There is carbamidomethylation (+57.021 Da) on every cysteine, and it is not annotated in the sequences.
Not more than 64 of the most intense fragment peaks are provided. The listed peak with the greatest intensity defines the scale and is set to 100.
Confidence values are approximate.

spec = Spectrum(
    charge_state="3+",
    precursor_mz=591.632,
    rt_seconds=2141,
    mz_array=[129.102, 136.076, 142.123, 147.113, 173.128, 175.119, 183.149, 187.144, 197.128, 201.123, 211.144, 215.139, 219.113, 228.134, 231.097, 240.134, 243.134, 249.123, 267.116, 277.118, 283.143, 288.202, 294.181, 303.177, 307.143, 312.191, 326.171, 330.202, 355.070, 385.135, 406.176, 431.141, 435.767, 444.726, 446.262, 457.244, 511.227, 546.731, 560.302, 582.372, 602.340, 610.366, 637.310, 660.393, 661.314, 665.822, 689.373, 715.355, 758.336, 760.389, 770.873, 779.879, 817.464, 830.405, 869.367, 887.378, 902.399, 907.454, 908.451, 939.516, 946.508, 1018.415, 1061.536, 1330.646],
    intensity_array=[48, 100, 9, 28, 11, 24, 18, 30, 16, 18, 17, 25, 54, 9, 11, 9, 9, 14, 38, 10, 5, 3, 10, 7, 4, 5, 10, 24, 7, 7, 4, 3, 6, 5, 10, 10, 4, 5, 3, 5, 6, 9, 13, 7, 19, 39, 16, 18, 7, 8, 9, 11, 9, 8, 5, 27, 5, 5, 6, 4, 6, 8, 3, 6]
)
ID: LTEVGPDDEKSWLQR
Chance of being right: 0.99
PTMs: none | Calculated monoisotopic mass: 1771.8741 Da | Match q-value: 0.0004 | Measured neutral mass: 1771.874 Da | Order not shown by the fragments: P6-D7, W12-L13
Ion assignments: 175.119 = y1, 303.177 = y2, 602.340 = y4, 689.373 = y5, 817.464 = y6, 946.508 = y7, 1061.536 = y8, 637.310 = y10++, 1330.646 = y11, 665.822 = y11++, 715.355 = y12++, 779.879 = y13++, 830.405 = y14++, 215.139 = b2, 770.873 = y13-H2O++, 197.128 = b2-H2O, 326.171 = b3-H2O, 187.144 = a2, 385.135 = internal-GPDD
Apparently also in the isolation window: YMEDADYFK/2 at m/z 591.25, with 147.113 = y1, 294.181 = y2, 457.244 = y3, 758.336 = y6, 887.378 = y7, 1018.415 = y8

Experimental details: The sample was digested using trypsin. The spectra were recorded on Q Exactive HF.